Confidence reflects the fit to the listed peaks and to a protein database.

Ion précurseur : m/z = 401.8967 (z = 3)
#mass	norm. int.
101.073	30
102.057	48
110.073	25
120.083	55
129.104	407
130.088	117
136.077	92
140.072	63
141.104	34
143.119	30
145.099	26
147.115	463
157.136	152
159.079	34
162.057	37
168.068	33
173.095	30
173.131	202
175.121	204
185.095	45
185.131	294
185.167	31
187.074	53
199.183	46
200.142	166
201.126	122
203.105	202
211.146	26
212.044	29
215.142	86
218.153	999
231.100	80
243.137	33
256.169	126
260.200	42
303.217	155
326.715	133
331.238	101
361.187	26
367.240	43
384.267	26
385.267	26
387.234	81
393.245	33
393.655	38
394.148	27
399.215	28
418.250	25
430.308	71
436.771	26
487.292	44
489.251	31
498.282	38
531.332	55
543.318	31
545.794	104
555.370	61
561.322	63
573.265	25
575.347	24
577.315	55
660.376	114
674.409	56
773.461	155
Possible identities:
#1 TETVIELDKR	firm, 99%
PTMs: none | Precursor error: +14.6 ppm | Matched intensity: 19% | Cleavages seen: 8 of 9 | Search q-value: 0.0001 | Organism: Leuconostoc gelidum | Observed mass: 1202.668 Da | Order not shown by the fragments: T1-E2
Identified fragments: 102.057 -> E immonium, 175.121 -> y1, 203.105 -> a2, 231.100 -> b2, 303.217 -> y2, 387.234 -> y6(2+), 418.250 -> y3, 436.771 -> y7(2+), 487.292 -> y8(2+), 531.332 -> y4, 660.376 -> y5, 773.461 -> y6

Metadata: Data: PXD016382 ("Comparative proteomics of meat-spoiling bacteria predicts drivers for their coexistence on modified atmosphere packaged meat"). The sample: material: bacterial cells; medium: meat simulation medium; time: exponential growth phase. Digestion was done with trypsin. Spectra were acquired by HCD fragmentation; the instrument was Q Exactive HF-X.